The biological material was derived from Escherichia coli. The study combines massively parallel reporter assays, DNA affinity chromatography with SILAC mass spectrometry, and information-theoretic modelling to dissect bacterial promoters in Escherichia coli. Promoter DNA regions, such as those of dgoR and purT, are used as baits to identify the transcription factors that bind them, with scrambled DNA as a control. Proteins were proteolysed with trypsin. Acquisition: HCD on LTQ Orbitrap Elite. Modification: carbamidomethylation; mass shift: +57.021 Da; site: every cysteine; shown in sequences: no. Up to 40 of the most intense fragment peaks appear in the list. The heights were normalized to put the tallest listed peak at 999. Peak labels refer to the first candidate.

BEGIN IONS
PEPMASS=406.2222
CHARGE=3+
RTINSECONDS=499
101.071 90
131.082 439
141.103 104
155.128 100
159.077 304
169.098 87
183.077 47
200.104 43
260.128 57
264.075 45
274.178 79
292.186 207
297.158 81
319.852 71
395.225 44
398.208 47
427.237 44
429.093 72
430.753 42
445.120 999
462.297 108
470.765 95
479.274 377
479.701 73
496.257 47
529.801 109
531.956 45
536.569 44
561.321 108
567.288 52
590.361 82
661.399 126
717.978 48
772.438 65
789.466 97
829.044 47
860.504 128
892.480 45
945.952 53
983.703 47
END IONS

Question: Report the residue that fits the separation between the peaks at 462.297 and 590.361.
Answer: Gap: 128.064 | Match: glutamine (Q) | Residue mass: 128.059

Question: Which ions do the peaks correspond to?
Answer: 155.13 -> y1 +K(+8.01), 292.19 -> y2 +H, 462.30 -> y4 +AV, 590.36 -> y5 +Q, 661.40 -> y6 +A, 789.47 -> y7 +Q, 395.23 -> y7++, 860.50 -> y8 +A, 430.75 -> y8++, 479.27 -> y9++ +P, 319.85 -> y9+++, 529.80 -> y10++ +T, 159.08 -> b2 +SA, 260.13 -> b3 +T, 274.18 -> y2-H2O, 772.44 -> y7-NH3, 470.77 -> y9-NH3++, 131.08 -> a2, 141.10 -> internal-PA-CO, 169.10 -> internal-PA, 200.10 -> internal-AQ, 297.16 -> internal-PAQ, 398.21 -> internal-TPAQ, 496.26 -> internal-PAQAQ, 101.07 -> immonium Q

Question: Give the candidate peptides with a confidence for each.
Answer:
  SATPAQAQAVHK(+8.01), 99%